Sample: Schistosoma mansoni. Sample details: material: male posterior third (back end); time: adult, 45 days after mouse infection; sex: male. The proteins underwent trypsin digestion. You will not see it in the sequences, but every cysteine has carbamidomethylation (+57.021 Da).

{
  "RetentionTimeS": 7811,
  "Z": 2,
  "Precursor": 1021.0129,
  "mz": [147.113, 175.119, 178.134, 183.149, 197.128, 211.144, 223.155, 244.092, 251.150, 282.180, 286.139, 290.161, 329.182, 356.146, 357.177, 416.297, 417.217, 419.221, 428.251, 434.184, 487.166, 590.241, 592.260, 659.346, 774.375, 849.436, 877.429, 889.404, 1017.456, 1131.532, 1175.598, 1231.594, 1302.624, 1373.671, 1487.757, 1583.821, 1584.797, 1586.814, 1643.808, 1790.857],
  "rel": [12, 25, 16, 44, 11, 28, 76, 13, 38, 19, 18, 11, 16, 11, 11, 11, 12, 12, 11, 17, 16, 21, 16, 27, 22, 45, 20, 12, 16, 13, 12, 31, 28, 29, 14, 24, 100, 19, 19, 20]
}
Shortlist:
#1 HIWTDTYFKPSEFEIK (low, 60%)
Precursor neutral mass: 2040.011 Da
Peak labels:
223.16: a2
849.44: y7
251.15: b2
1790.86: y14
147.11: y1
419.22: b3-H2O